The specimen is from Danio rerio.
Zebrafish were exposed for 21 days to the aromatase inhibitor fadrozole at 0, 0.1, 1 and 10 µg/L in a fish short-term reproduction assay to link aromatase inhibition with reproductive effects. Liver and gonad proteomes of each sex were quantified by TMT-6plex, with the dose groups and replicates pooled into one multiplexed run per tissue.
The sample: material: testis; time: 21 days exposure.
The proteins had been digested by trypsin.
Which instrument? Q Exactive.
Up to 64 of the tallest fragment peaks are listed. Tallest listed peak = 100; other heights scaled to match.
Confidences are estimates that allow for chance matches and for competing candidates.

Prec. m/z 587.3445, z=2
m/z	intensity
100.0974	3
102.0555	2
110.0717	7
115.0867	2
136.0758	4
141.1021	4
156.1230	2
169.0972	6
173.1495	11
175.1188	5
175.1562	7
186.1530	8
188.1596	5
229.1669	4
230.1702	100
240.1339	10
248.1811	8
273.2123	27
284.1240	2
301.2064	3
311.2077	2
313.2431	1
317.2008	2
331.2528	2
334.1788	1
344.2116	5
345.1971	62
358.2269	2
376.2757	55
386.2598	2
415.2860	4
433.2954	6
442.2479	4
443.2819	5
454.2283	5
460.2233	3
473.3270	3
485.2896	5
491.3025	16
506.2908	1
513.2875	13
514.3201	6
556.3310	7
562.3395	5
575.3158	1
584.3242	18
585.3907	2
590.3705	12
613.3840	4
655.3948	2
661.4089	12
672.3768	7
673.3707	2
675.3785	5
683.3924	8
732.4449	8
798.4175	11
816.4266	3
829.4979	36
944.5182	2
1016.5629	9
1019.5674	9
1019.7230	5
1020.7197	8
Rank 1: [TMT6plex]-DPAAVDK[TMT6plex] (99%)
Modified residues: a TMT 6/10/11-plex tag on the N-terminus and a TMT 6/10/11-plex tag on K7; Formula: C46[13C]8H90N10[15N]2O16; Monoisotopic mass: 1172.6807 Da; Error: -5.3 ppm; Explained intensity: 66%; Cleavages seen: 6 of 6; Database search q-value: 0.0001; Source protein: Protein S100 (s100a10b, Q7ZVA4); Precursor neutral mass: 1172.674 Da; Order not shown by the fragments: none
Fragment assignments: internal PA-CO 141.1021, internal PA 169.0972, intact tag 230.1702, internal PAA 240.1339, a1 317.2008, b1 345.1971, y1 376.2757, b2 442.2479, internal PAAVD 454.2283, a3 485.2896, y2 491.3025, b3 513.2875, a4 556.3310, b4 584.3242, y3 590.3705, a5 655.3948, y4 661.4089, b5 683.3924, y5 732.4449, b6 798.4175, y6 829.4979